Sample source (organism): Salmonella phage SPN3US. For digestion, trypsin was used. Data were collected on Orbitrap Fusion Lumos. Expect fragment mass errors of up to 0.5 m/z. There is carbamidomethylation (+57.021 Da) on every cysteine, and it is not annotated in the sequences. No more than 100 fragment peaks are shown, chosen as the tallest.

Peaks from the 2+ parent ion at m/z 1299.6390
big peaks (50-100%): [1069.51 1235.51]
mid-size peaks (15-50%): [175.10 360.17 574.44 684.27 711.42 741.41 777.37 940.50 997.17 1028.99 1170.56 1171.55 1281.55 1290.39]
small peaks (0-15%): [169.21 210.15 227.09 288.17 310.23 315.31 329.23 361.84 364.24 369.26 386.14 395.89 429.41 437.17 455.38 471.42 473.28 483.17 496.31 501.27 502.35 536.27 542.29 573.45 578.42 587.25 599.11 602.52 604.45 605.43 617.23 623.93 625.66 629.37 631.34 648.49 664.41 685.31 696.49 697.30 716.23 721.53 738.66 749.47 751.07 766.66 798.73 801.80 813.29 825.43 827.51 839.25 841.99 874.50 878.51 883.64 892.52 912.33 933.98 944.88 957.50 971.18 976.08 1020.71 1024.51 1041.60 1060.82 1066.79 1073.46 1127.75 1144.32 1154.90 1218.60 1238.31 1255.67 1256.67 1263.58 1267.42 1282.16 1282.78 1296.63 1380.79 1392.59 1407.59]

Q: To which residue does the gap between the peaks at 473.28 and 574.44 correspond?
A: They sit 101.16 apart, and that matches threonine (T) (residue mass 101.05).

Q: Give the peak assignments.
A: 175.10 (y1), 210.15 (b2-NH3), 227.09 (b2), 310.23 (b3-H2O), 360.17 (y3), 473.28 (y4), 542.29 (b5), 574.44 (y5), 696.49 (b7-H2O), 697.30 (b7-NH3), 711.42 (y6), 825.43 (b8-H2O), 874.50 (y7), 878.51 (y15++), 1028.99 (y18++), 1407.59 (b13)

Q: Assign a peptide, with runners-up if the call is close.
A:
1. IITVDGDEIGEHQGLM[+15.9949]YHTLGQR (99%)

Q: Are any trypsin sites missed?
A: No missed sites.

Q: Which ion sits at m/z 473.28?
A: Peak m/z 473.28 -> y4: the last 4 residues (LGQR), charge 1+.

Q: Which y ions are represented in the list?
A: y1, y3, y4, y5, y6, y7, y15 and y18.

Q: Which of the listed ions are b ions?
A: b2, b5 and b13.